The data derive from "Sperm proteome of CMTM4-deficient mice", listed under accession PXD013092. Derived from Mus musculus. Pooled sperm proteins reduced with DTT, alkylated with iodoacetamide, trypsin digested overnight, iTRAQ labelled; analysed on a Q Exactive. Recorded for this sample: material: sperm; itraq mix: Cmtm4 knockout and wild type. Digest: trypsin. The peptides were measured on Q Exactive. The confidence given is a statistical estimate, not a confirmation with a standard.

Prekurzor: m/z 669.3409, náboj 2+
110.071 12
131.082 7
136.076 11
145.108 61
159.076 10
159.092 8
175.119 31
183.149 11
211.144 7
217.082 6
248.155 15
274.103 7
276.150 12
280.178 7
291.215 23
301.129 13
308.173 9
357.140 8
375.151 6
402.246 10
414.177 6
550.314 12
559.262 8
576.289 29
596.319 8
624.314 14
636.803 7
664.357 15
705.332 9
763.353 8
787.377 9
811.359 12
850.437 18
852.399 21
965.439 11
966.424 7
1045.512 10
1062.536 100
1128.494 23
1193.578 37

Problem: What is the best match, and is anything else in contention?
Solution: (itraq4)-MPLFEHYTR
Confidence in the match: very strong, 99%

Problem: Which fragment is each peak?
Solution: 145.108 is tag ion, 175.119 is y1, 576.289 is y4, 852.399 is y6, 248.155 is a1, 624.314 is internal PLFEH, 301.129 is internal HY, 110.071 is immonium H, 276.150 is b1, 136.076 is immonium Y, 183.149 is internal PL-CO, 1045.512 is y8-NH3, 705.332 is y5, 787.377 is internal PLFEHY, 559.262 is y4-NH3, 211.144 is internal PL, 414.177 is internal FEH

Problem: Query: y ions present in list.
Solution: y1, y4, y5 and y6.

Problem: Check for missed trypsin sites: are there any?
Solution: There are none.